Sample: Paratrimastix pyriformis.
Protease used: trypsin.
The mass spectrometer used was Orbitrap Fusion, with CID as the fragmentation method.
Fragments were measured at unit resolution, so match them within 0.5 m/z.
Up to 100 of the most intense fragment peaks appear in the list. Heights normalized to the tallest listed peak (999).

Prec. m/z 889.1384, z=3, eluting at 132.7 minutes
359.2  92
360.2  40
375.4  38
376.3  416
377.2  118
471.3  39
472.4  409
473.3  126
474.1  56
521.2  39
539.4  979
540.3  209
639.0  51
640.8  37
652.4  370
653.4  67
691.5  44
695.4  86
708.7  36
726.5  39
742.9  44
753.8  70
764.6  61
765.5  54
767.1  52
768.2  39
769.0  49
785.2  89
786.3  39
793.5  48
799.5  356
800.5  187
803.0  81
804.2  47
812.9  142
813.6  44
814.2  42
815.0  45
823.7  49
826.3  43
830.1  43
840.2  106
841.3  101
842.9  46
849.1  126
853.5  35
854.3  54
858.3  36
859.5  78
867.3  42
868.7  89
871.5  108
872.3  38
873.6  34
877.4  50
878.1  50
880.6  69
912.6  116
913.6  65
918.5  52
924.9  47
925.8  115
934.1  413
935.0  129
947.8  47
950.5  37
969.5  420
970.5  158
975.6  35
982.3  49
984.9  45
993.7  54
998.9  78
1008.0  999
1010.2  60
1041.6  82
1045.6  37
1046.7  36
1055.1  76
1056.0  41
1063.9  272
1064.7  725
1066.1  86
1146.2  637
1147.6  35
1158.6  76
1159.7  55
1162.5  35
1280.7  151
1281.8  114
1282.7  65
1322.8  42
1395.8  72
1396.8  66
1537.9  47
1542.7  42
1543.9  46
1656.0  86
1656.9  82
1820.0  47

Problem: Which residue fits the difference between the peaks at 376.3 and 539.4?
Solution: A residue mass of 163.1, that of tyrosine (Y), matches the observed gap of 163.1.

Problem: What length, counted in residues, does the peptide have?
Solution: The peptide has 19 residues.

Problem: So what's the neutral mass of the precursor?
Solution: Multiplying (m/z − 1.00728) by 3 gives a neutral mass of 2664.393 Da.

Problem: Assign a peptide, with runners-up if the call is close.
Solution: (+229.16)-ELPPSSEPDVEQSELFLYK(+229.16)
Est. probability: 0.99

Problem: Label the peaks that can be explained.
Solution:
mz,ion
1008.0,b16²⁺
539.4,y2
969.5,b7
376.3,y1
934.1,b15²⁺
472.4,b2
652.4,y3
799.5,y4
1063.9,b17²⁺
540.3,y2 isotope
970.5,b7 isotope
1280.7,b10
812.9,b13²⁺
473.3,b2 isotope
849.1,y12²⁺
377.2,y1 isotope
912.6,y5
1281.8,b10 isotope
840.2,y12-H2O²⁺
359.2,b1
868.7,b14-H2O²⁺
1041.6,y6
653.4,y3 isotope
877.4,b14²⁺
1537.9,b12
742.9,y10²⁺
640.8,b10²⁺